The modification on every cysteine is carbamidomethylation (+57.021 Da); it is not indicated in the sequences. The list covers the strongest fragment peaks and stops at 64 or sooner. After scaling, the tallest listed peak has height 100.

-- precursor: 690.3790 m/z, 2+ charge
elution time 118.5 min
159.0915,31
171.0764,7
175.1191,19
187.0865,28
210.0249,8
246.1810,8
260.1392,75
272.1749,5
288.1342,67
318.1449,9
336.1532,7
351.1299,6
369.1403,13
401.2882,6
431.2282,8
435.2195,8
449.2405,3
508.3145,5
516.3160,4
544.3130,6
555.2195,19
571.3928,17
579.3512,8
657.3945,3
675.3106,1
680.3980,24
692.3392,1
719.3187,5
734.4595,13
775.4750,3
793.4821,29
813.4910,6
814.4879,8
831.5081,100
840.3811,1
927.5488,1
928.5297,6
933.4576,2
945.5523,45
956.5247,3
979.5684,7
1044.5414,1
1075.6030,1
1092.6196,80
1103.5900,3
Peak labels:
  175.12 y1 +R
  401.29 y3 +II
  571.39 y5 +GL
  734.46 y6 +Y
  831.51 y7 +P
  945.55 y8 +N
  1092.62 y9 +F
  288.13 b2 +TW
  814.49 y7-NH3
  928.53 y8-NH3
  1075.60 y9-NH3
  260.14 a2
  318.14 internal PYG
  431.23 internal PYGL
  544.31 internal PYGLI
  657.39 internal PYGLII
  159.09 Imm-W
Proposed peptides: {"TWFNPYGLIIR": "99%"}
Modifications: none
Elemental formula: C68H98N16O15
Precursor mass error: +2.7 ppm
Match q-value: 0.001
Organism: Salmo salar
Residues the ladder does not order: T1-W2, G7-L8

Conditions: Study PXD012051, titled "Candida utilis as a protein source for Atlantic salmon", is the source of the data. The biological material was derived from Salmo salar. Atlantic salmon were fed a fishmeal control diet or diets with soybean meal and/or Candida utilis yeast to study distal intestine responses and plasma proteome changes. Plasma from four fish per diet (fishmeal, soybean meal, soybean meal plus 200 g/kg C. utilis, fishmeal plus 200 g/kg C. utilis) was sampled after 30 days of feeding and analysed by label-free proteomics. Experimental condition: material: blood plasma. Digested with trypsin. The data come from Q Exactive.